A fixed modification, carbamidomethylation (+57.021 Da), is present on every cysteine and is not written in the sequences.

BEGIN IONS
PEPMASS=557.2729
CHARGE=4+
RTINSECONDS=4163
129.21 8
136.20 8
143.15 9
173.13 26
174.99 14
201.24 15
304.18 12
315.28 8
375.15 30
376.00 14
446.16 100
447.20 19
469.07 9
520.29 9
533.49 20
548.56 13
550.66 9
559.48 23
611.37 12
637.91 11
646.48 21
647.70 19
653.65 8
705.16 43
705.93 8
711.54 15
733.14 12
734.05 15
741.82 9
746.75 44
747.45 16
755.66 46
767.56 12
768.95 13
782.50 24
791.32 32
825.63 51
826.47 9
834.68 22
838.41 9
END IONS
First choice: ADLEDLRHDVEDTASLAAER [0.99]
Molecular formula: C91H148N28O37; Monoisotopic mass: 2225.0560 Da; Precursor mass error: +2.9 ppm; Explained intensity: 60%; Backbone bonds with an ion: 9 of 19; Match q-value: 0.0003; Order taken from the database: A1-D9, V10-D12
Annotated peaks: 174.99 [y1] | 304.18 [y2] | 375.15 [y3] | 446.16 [y4] | 447.20 [y4 M+1] | 533.49 [b9 2+] | 559.48 [y5] | 646.48 [y6] | 705.16 [b12 2+] | 746.75 [b13-H2O 2+ or b13-NH3 2+] | 755.66 [b13 2+] | 791.32 [b14 2+] | 825.63 [b15-H2O 2+] | 834.68 [b15 2+]

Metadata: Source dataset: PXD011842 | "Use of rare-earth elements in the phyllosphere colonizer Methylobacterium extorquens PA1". The sample was obtained from Methylorubrum extorquens PA1. The sample: strain: PA1; material: bacterial cells. Enzyme: trypsin. Acquired on Orbitrap Fusion with HCD. Fragment masses are of low resolution, good to about 0.5 m/z.